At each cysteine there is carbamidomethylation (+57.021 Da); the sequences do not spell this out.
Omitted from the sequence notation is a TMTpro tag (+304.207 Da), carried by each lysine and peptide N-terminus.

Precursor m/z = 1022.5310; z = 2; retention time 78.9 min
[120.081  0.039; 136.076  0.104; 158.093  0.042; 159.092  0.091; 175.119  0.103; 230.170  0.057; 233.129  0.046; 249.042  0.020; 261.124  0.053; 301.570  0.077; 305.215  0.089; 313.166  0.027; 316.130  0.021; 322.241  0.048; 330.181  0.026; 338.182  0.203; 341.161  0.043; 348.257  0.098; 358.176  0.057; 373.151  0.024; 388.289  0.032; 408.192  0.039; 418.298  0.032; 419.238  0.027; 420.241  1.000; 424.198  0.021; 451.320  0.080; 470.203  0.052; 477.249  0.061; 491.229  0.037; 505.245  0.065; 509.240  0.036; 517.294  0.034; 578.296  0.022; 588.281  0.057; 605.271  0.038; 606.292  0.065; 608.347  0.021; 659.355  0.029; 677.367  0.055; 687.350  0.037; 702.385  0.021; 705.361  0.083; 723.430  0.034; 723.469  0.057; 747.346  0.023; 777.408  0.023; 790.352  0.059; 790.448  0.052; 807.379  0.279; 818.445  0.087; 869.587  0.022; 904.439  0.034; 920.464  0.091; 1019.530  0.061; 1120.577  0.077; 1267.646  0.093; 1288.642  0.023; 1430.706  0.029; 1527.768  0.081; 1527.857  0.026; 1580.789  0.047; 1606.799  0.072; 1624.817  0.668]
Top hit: DPPYFTVLPGWEYR (99%)
Calculated mass: 2043.0427 Da
Mass error: +2.3 ppm
Intensity explained: 74%
Bond coverage: 10 of 13
Neutral mass: 2043.047 Da
Order not shown by the fragments: P9-E12
Fragment matches: 120.081 -> Imm-F; 136.076 -> Imm-Y; 158.093 -> y1-NH3; 159.092 -> Imm-W; 175.119 -> y1; 233.129 -> internal PY-CO; 261.124 -> internal PY; 305.215 -> cleaved tag; 316.130 -> internal WE; 338.182 -> y2; 341.161 -> internal PGW; 358.176 -> internal PPY; 373.151 -> internal GWE; 408.192 -> internal PYF; 420.241 -> b1; 470.203 -> internal PGWE; 505.245 -> internal PPYF; 509.240 -> internal PYFT; 517.294 -> b2; 606.292 -> internal PPYFT; 705.361 -> internal PPYFTV; 777.408 -> b4; 790.352 -> y6-NH3; 807.379 -> y6; 920.464 -> y7; 1019.530 -> y8; 1120.577 -> y9; 1267.646 -> y10; 1430.706 -> y11; 1527.768 -> y12; 1606.799 -> y13-H2O; 1624.817 -> y13

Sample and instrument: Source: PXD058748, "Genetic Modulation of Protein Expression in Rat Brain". Sample source (organism): Rattus norvegicus. Enzymatic digestion was performed using trypsin. Note that the data were acquired on Orbitrap Fusion with HCD fragmentation.